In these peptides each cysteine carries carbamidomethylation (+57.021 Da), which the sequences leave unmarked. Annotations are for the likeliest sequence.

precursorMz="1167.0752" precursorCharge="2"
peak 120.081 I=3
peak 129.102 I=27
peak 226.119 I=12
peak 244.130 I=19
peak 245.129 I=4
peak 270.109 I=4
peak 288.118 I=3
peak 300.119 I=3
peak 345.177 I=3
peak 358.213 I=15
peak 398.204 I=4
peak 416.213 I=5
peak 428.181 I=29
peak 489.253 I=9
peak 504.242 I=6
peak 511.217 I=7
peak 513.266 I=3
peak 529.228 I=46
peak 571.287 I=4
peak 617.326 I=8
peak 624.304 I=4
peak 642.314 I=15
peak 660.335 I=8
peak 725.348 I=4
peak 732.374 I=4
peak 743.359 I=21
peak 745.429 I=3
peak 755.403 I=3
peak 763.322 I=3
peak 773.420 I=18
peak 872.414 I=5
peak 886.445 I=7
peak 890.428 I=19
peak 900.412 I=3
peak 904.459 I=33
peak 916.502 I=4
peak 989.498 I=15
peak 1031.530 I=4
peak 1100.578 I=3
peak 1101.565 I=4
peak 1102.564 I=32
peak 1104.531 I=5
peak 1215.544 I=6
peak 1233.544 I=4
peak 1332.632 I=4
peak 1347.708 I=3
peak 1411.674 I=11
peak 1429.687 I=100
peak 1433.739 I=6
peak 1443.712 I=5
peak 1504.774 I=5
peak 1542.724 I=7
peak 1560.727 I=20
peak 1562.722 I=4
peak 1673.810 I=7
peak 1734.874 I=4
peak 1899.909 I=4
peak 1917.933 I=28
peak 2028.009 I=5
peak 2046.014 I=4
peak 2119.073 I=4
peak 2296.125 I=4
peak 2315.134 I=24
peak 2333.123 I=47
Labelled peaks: 504.242 (y5); 617.326 (y6); 916.502 (y9); 1031.530 (y10); 1433.739 (y14); 1504.774 (y15); 1734.874 (y17); 900.412 (b8); 129.102 (y1-H2O); 244.130 (y2-NH3); 872.414 (a8)
Peptide call: LPDSWTEASTTLDVTVLGADNK, 90%
Molecular formula: C101H161N25O38 | Monoisotopic mass: 2332.1434 Da | Precursor error: -3.3 ppm | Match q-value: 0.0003 | Residues whose order the peaks leave open: L1-W5, T6-E7, S9-L12, V14-V16, G18-K22

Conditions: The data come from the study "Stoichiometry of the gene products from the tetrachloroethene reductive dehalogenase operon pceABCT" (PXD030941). The protein sample was treated with trypsin for digestion. MS/MS acquired on Orbitrap Exploris 480.